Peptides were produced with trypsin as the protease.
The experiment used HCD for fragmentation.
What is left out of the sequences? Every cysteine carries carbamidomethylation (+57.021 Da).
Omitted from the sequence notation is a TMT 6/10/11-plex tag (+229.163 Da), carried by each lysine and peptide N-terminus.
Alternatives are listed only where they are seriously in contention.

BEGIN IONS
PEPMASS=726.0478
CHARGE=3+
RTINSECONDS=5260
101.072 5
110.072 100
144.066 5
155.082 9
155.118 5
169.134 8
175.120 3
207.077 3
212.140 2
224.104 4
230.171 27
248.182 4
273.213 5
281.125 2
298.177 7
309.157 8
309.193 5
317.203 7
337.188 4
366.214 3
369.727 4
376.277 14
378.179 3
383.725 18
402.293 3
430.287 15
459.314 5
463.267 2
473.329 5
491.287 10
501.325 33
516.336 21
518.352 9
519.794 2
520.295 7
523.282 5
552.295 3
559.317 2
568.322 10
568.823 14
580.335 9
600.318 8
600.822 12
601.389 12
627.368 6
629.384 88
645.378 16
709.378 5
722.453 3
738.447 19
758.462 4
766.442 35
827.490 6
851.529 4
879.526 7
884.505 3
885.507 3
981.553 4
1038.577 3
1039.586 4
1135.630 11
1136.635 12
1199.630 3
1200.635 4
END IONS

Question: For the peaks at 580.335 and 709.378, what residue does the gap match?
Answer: A gap of 129.043 fits glutamate (E), residue mass 129.043.

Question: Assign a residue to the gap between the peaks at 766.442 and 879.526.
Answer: The two peaks differ by 113.084; this matches leucine or isoleucine (L/I), residue mass 113.084.

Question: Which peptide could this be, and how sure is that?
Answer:
1. SLAQHIPGPGS[Phospho]IEGM[Oxidation]K - 0.99

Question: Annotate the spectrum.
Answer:
| m/z | ion |
|---|---|
| 376.277 | y1 |
| 580.335 | y3 |
| 709.378 | y4 |
| 317.203 | b1 |
| 430.287 | b2 |
| 501.325 | b3 |
| 629.384 | b4 |
| 766.442 | b5 |
| 383.725 | b5 2+ |
| 879.526 | b6 |
| 459.314 | y2-CH4SO |
| 516.336 | y3-CH4SO |
| 645.378 | y4-CH4SO |
| 758.462 | y5-CH4SO |
| 523.282 | y8-H3PO4 2+ |
| 1199.630 | y10-H3PO4 |
| 600.318 | y10-H3PO4 2+ |
| 402.293 | a2 |
| 473.329 | a3 |
| 601.389 | a4 |
| 738.447 | a5 |
| 851.529 | a6 |
| 155.082 | internal-PG |
| 309.157 | internal-PGPG |
| 101.072 | Imm-Q |
| 110.072 | Imm-H |
| 230.171 | intact tag |
| 1200.635 | y10-H3PO4 13C |

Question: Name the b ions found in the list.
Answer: b1, b2, b3, b4, b5 and b6.